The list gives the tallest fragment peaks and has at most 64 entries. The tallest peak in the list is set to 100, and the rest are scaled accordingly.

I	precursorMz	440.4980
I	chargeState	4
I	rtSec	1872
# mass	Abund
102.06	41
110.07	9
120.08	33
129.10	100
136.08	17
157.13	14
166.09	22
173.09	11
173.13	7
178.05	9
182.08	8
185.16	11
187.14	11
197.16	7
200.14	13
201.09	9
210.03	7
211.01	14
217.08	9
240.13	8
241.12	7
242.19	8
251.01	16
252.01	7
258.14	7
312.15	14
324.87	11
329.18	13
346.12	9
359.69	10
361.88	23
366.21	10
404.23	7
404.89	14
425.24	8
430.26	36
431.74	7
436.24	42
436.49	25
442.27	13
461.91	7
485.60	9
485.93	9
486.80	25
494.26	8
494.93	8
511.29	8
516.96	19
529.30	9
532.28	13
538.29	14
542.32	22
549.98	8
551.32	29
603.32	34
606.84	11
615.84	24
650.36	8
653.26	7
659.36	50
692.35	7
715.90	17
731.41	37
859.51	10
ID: KEALSEEIKKAQRTGA
Est. probability: 0.99
Modified residues: none
Molecular formula: C74H131N23O26
Theoretical neutral mass: 1757.9636 Da
Precursor mass error: -0.4 ppm
Cleavages seen: 11 of 15
Protein match: Guanylate kinase (GUK1, Q16774)
Neutral mass: 1757.963 Da
Residues the ladder does not order: K1-E2, R13-A16
Peak identities: 102.06 is E immonium | 173.09 is EA-CO internal | 200.14 is KA internal | 201.09 is EA internal | 217.08 is SE internal | 240.13 is b2-H2O | 241.12 is b2-NH3 | 242.19 is IK internal | 258.14 is b2 | 312.15 is b3-NH3 | 324.87 is y9+++ | 329.18 is b3 | 346.12 is SEE internal | 366.21 is y7++ | 404.23 is y4 | 425.24 is b4-NH3 | 430.26 is y8++ | 436.24 is parent-NH3++++ | 436.49 is parent-NH3++++ iso1 | 442.27 is b4 | 486.80 is y9++ | 511.29 is b5-H2O | 529.30 is b5 | 532.28 is y5 | 542.32 is y10-H2O++ | 551.32 is y10++ | 603.32 is y6 | 606.84 is y11-H2O++ | 615.84 is y11++ | 650.36 is y12-H2O++ | 659.36 is y12++ | 715.90 is y13++ | 731.41 is y7 | 859.51 is y8

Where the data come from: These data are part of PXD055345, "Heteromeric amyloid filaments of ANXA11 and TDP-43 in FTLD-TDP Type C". This sample is of Homo sapiens origin. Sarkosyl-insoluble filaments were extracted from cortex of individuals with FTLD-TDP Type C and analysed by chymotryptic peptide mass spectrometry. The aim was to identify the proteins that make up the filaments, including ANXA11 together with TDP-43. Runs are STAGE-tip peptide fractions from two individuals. Experimental condition: material: prefrontal cortex, sarkosyl-insoluble filament extract; clinical group: FTLD-TDP type C; extract: sarkosyl-insoluble, chymotrypsin digest; fraction: 2. Peptides were produced with chymotrypsin as the protease. Fragmentation by HCD; spectra measured on Q Exactive Plus.